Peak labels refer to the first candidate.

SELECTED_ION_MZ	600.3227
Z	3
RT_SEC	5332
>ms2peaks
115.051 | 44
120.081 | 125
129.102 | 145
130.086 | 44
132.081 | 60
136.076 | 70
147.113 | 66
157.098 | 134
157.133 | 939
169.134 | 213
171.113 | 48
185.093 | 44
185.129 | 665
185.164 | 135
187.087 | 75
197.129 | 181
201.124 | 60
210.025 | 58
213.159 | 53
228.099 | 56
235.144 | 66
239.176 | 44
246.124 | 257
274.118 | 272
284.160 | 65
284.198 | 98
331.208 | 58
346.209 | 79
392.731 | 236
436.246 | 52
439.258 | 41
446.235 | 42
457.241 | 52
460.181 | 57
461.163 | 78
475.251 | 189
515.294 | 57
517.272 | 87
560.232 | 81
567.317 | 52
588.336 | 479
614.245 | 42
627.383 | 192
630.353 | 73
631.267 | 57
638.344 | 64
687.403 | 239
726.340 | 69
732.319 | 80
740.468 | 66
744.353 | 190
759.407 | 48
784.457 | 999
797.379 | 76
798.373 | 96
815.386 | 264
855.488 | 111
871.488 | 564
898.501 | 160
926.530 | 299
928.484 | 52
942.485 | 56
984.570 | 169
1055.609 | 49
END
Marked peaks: 147.113 y1, 346.209 y3, 475.251 y4, 588.336 y5, 687.403 y6, 784.457 y7, 392.731 y7^2, 871.488 y8, 436.246 y8^2, 984.570 y9, 1055.609 y10, 185.129 b2, 284.198 b3, 744.353 b8, 815.386 b9, 129.102 y1-18, 130.086 y1-17, 201.124 y2-17, 457.241 y4-18, 726.340 b8-18, 797.379 b9-18, 157.133 a2, 157.098 internal-VG, 169.134 internal-PV-28, 185.093 internal-SP, 197.129 internal-PV, 284.160 internal-SPV, 439.258 internal-PVIE, 567.317 internal-PVIEQ
Possible identities:
1) ALVGSSNDALSPVIEQAK | 99%
Modifications: none
Formula: C77H131N21O28
Precursor mass error: -0.5 ppm
Bonds covered: 11 of 17
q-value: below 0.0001
Further peaks fit a co-eluting peptide: VIDEKEVEVEIADGVR (3+, m/z 600.65): 213.159 b2, 331.208 y3, 446.235 y4, 517.272 y5, 630.353 y6, 942.485 b8

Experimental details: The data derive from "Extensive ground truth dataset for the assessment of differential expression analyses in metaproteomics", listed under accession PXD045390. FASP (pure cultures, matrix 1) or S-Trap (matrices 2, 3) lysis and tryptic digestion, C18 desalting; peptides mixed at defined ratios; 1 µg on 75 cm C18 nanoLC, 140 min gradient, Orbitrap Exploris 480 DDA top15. Proteolysis was carried out with trypsin. Acquisition: HCD on Orbitrap Exploris 480.